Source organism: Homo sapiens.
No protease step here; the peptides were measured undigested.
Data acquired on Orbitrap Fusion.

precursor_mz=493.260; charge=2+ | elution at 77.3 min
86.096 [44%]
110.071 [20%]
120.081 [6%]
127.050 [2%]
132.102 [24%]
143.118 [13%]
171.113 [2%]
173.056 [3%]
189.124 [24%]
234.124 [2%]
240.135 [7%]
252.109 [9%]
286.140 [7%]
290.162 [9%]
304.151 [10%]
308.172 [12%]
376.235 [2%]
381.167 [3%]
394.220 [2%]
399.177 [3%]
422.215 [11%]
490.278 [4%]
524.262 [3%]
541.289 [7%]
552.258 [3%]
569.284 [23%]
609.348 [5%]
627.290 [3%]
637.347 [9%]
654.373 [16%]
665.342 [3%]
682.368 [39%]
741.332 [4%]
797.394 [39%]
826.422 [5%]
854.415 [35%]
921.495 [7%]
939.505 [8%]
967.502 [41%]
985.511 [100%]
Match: GLHNFIDGL
P(correct): 0.99
Theoretical neutral mass: 984.5029 Da
Share of listed intensity explained: 82%
Cleavages seen: 7 of 8
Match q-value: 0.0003
Protein's organism: Homo sapiens
Precursor neutral mass: 984.505 Da
Residues the ladder does not order: G1-L2
Interpreted peaks: imm L/I (86.096), imm H (110.071), imm F (120.081), y1 (132.102), a2 (143.118), b2 (171.113), int. DG (173.056), y2 (189.124), int. HN (252.109), y3-H2O (286.140), b3-H2O (290.162), y3 (304.151), b3 (308.172), a4 (394.220), int. HNF (399.177), b4 (422.215), a5 (541.289), b5-NH3 (552.258), b5 (569.284), a6 (654.373), b6-NH3 (665.342), b6 (682.368), b7 (797.394), a8 (826.422), b8 (854.415), precursor (985.511)